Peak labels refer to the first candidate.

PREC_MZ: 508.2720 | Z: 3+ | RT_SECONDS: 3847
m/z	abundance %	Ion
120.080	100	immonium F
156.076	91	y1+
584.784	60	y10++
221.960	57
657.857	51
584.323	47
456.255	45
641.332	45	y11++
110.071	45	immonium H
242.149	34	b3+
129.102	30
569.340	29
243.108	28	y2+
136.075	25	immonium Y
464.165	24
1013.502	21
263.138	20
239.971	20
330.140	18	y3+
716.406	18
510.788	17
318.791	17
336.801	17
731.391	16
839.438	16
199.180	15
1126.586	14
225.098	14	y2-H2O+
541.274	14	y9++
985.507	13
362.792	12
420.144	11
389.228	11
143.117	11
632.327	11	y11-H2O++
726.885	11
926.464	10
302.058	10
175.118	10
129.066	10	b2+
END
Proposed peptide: AGLLSTYRAFLSSH (99%)
Modifications: none | Molecular formula: C69H107N19O20 | Precursor mass error: +0.1 ppm | Share of listed intensity explained: 46% | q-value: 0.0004 | Protein: Collagen alpha-1(XV) chain (COL15A1, P39059)

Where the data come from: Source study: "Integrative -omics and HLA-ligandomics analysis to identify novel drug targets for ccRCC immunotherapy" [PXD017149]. Biological source: Homo sapiens. Experimental condition: material: tumor tissue; clinical group: clear cell renal cell carcinoma; extract: HLA class II peptides (Tü39 and L243 immunoprecipitation). No enzymatic digestion preceded the measurement of these peptides. Instrument: LTQ Orbitrap, HCD.